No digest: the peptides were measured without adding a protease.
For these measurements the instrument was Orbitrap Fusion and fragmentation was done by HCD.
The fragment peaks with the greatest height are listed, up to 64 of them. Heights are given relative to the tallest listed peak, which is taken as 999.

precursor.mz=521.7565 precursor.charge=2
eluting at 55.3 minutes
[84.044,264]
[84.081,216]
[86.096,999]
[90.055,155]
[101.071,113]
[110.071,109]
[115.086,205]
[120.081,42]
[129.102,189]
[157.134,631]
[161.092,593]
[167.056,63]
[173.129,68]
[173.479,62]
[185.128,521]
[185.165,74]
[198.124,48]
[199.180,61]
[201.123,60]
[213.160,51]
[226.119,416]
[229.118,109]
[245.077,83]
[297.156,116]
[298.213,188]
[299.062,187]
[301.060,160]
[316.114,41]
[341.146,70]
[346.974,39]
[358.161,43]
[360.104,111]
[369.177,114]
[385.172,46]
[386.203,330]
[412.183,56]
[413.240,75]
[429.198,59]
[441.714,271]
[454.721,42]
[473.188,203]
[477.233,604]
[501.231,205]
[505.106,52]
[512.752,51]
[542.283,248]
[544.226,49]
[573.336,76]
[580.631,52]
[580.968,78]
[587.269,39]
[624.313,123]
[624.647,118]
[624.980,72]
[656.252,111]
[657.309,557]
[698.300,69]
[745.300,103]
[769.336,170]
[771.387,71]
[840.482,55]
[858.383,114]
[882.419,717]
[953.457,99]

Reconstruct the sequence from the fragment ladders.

The precursor's neutral mass is 1041.498 Da, given m/z 521.7565 and charge 2+.

y series read C-terminus first; origin at water plus a proton (19.018):
y1 90.055: +71.037 = A
y2 161.092: +71.037 = A
y4 386.203: +225.111 = possibly P + Q (order not shown)
y5 501.231: +115.028 = D
y7 745.300: +244.069 = possibly D + E, or M(+15.99) + P (order not shown)
y8 858.383: +113.083 = L/I
Gap from the last y ion to MH+: 184.12 = possibly A + L/I (order not shown)

For the b series, read from the N-terminus and start from a proton (1.007):
b2 185.128: +184.121 = possibly A + L/I (order not shown)
b3 298.213: +113.085 = L/I
b4 413.240: +115.027 = D
b5 542.283: +129.043 = E
b6 657.309: +115.026 = D
b8 882.419: +225.110 = possibly P + Q (order not shown)
b9 953.457: +71.038 = A
End of the b ladder to MH+ - H2O: 71.04 = A

Combined: <gap 184.121>LDED<gap 225.110>AA. These steps give only the mass of each gap. Leu and Ile weigh the same, so both are written L.

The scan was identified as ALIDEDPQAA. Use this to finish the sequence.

The gap of 184.121 is AL, calculated 184.121.
The gap of 225.110 is PQ, calculated 225.111.
Peptide mass: 1041.498 Da (calculated).

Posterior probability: 99%
Fragment annotation: {"imm. E-H2O": 84.044, "imm. L/I": 86.096, "y_1": 90.055, "imm. Q": 101.071, "a_2": 157.134, "y_2": 161.092, "b_2": 185.128, "internal-PQ-CO": 198.124, "internal-ID-CO": 201.123, "internal-PQ": 226.119, "internal-ID": 229.118, "internal-DE": 245.077, "internal-PQA": 297.156, "b_3": 298.213, "internal-DPQ": 341.146, "internal-IDE": 358.161, "internal-DED": 360.104, "y_4-NH3": 369.177, "y_4": 386.203, "internal-DPQA": 412.183, "b_4": 413.240, "internal-IDED": 473.188, "y_5": 501.231, "prec-H2O++": 512.752, "b_5": 542.283, "b_6": 657.309, "y_7": 745.300, "y_8": 858.383, "b_8": 882.419, "b_9": 953.457}